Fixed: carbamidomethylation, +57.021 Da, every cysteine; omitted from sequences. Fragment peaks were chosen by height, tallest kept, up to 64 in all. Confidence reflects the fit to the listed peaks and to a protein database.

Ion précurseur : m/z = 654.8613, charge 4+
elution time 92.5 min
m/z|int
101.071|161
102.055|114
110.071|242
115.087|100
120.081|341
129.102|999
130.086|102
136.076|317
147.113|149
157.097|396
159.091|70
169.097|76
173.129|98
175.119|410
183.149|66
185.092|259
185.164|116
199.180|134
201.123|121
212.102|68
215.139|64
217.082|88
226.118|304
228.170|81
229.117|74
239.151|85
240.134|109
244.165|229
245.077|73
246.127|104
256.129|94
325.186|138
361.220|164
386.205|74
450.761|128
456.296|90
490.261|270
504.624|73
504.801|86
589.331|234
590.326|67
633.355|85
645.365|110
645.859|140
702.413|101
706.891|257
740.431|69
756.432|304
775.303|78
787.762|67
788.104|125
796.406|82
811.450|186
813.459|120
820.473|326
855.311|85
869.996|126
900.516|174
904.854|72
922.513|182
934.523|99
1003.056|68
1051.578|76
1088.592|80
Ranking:
1. SPAGSIVHELNPNFQPPKRPFKR | highly likely, 90%
PTMs: none
Bonds covered: 9 of 22
From protein: Asparagine--tRNA ligase, cytoplasmic (NARS1, O43776)
Taxon: Homo sapiens
Residues whose order the peaks leave open: S1-P2, G4-V7, P12-Q15, P16-K22
Assigned peaks: 175.12 = y(1), 756.43 = y(12)++, 504.62 = y(12)+++, 813.46 = y(13)++, 870.00 = y(14)++, 934.52 = y(15)++, 1003.06 = y(16)++, 787.76 = y(20)+++, 811.45 = y(21)+++, 185.09 = b(2), 256.13 = b(3), 796.41 = b(15)++, 504.80 = y(8)-NH3++, 157.10 = a(2), 226.12 = internal-PAG, 325.19 = internal-LNP, 101.07 = imm. Q, 102.06 = imm. E, 110.07 = imm. H, 120.08 = imm. F

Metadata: The material is from Homo sapiens. Cleaved with trypsin. Frag. method: HCD.